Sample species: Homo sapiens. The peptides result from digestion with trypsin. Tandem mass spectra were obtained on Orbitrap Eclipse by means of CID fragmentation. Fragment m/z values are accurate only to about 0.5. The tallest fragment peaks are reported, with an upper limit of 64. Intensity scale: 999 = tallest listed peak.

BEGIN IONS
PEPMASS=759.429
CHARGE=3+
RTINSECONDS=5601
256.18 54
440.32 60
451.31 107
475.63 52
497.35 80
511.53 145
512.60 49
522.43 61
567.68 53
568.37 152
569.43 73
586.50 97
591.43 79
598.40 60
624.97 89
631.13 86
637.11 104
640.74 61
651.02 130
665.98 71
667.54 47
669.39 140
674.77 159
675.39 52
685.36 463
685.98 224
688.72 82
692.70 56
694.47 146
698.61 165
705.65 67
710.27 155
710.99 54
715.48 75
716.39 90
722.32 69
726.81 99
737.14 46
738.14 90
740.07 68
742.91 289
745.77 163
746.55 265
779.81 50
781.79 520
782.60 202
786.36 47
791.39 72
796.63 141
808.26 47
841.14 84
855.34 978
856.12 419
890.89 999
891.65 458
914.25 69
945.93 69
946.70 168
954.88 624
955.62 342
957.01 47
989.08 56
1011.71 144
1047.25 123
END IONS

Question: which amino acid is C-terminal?
The residue is lysine (K).

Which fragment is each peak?
256.18 -> b3 | 440.32 -> y5^2+ | 451.31 -> y1 | 497.35 -> b5 | 511.53 -> y7^2+ | 522.43 -> y2 | 568.37 -> b6 | 569.43 -> b6 M+1 | 674.77 -> y16^3+ | 685.36 -> y3 | 688.72 -> y10^2+ | 715.48 -> b7 | 745.77 -> y11^2+ | 781.79 -> y12^2+ | 786.36 -> b8 | 796.63 -> b16^2+ | 855.34 -> y13^2+ | 890.89 -> y14^2+ | 954.88 -> y15^2+

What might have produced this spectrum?
IAALQAFADQLIAAGHYAK(+304.21)
Posterior probability: 99%

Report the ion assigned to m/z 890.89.
The identity of the m/z 890.89 peak is y14^2+: the last 14 residues (AFADQLIAAGHYAK), charge 2+.

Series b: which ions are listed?
b3, b5, b6, b7, b8 and b16.